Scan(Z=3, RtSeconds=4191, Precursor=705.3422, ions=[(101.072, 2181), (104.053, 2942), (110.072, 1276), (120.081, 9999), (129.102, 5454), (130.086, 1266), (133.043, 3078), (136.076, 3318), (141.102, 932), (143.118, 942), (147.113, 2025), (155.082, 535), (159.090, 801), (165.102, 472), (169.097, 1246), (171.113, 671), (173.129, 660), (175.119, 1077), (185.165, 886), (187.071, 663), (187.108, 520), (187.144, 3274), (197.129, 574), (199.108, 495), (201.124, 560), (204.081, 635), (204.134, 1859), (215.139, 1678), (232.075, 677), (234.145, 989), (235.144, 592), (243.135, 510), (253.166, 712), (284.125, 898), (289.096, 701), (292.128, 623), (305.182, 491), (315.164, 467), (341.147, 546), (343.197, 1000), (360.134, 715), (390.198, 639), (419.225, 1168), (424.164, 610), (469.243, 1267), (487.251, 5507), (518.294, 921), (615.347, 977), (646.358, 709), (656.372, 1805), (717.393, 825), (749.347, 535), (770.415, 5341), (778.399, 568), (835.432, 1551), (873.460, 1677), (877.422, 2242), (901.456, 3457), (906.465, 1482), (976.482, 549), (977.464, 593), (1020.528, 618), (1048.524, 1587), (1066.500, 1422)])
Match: (+57.02)-IRITDNMFC(+57.02)AGYKPGEGK (65%) or IRITD(+57.02)NMFC(+57.02)AGYKPGEGK (20%) or another sequence or form (15%)
Protein: Prothrombin (F2, P00735)
Residues: 545-562
Observed mass: 2113.005 Da
Ions assigned, assuming the first:
147.113	y1
204.134	y2
390.198	y4
487.251	y5
615.347	y6
835.432	y8
906.465	y9
1066.500	y10
171.113	b1
656.372	b5
770.415	b6
901.456	b7
1048.524	b8
129.102	y1-H2O
130.086	y1-NH3
187.108	y2-NH3
315.164	y3-H2O
469.243	y5-H2O
143.118	a1
873.460	a7
1020.528	a8
155.082	internal PG
187.071	internal GE
187.144	internal IT-CO
197.129	internal IT-H2O
204.081	internal C(+57.02)A-CO
215.139	internal IT
232.075	internal C(+57.02)A
284.125	internal PGE
289.096	internal C(+57.02)AG
292.128	internal AGY
341.147	internal PGEG
104.053	M immonium
120.081	F immonium
133.043	C(cam) immonium
136.076	Y immonium

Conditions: The study's record names Homo sapiens and Mus musculus. Sample conditions: strain: Pan02 (pancreatic cancer cell line); material: exosomes from cell culture supernatant; extract: sequential ultracentrifugation, tryptic digest. The sample was digested using trypsin. The spectra were recorded with HCD fragmentation.